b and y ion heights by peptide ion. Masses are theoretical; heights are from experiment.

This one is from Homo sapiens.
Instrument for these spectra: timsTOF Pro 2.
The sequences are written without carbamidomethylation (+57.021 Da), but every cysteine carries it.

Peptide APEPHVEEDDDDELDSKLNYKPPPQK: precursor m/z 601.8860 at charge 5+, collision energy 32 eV
(1349.513;17) b12
(1234.486;18) b11
(1084.615;47) y9
(1059.005;52) y18(2+)
(971.531;37) y8
(889.405;47) b8
(886.465;87) y15(2+)
(857.488;82) y7
(760.362;60) b7
(694.425;63) y6
(650.375;80) y11(2+)
(631.320;83) b6
(606.859;17) y10(2+)
(566.330;80) y5
(486.269;35) y8(2+)
(469.277;93) y4
(372.224;100) y3

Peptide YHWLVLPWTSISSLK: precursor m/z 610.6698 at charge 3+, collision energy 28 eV
(1018.557;11) y9
(921.504;31) y8
(812.445;21) b6
(735.425;42) y7
(699.361;100) b5
(634.377;54) y6
(600.293;21) b4
(566.324;61) y10(2+)
(547.345;66) y5
(509.782;84) y9(2+)
(487.209;20) b3
(455.253;54) b7(2+)
(434.261;23) y4
(301.130;31) b2

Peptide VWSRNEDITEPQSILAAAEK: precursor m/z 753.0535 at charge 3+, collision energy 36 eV
(1257.668;17) y12
(1230.575;39) b10
(1101.532;31) b9
(1027.578;19) y10
(1000.485;32) b8
(986.503;22) y18(2+)
(930.525;24) y9
(887.401;20) b7
(802.467;49) y8
(772.374;18) b6
(715.435;38) y7
(664.318;53) b11(2+)
(615.791;35) b10(2+)
(602.351;33) y6
(551.270;16) b9(2+)
(514.293;100) y10(2+)
(500.746;44) b8(2+)
(489.267;39) y5
(465.766;24) y9(2+)
(444.204;27) b7(2+)
(418.230;49) y4
(347.193;35) y3
(286.155;42) b2

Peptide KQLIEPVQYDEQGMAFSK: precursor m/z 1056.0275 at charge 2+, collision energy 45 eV
(1628.726;36) y14
(1528.764;68) b13
(1499.683;41) y13
(1303.562;9) y11
(1175.504;44) y10
(897.413;42) y8
(640.312;24) y6
(612.372;100) b5
(483.329;35) b4
(452.250;92) y4
(381.213;32) y3

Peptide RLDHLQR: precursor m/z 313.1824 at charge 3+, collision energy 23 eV
(668.347;41) y5
(522.278;11) b4
(416.262;62) y3
(385.219;89) b3
(303.178;100) y2
(270.192;46) b2

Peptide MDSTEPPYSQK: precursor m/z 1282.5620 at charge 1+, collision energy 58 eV
(1136.456;8) b10
(1036.495;72) y9
(1008.398;9) b9
(949.463;23) y8
(848.415;35) y7
(719.372;100) y6
(622.320;10) y5
(362.203;8) y3

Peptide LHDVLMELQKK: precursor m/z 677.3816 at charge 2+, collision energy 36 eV
(1103.613;12) y9
(988.586;29) y8
(889.518;26) y7
(838.413;52) b7
(776.433;22) y6
(709.370;65) b6
(645.393;36) y5
(578.330;49) b5
(516.350;35) y4
(465.246;30) b4
(366.177;10) b3
(275.208;100) y2
(251.150;23) b2

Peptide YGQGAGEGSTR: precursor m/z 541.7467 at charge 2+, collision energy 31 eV
(919.423;45) y10
(734.343;74) y8
(677.321;61) y7
(606.284;100) y6
(534.231;84) b6
(420.220;39) y4
(363.199;38) y3
(349.151;58) b3
(276.167;34) y2

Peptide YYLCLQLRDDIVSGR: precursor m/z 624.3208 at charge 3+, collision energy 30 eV
(854.446;27) y14(2+)
(841.391;9) b6
(772.914;100) y13(2+)
(761.379;38) y7
(716.372;26) y12(2+)
(646.352;38) y6
(636.357;52) y11(2+)
(600.249;53) b4
(579.815;70) y10(2+)
(531.325;34) y5
(515.786;73) y9(2+)
(459.244;93) y8(2+)
(440.218;20) b3
(418.241;60) y4
(327.134;46) b2
(319.172;42) y3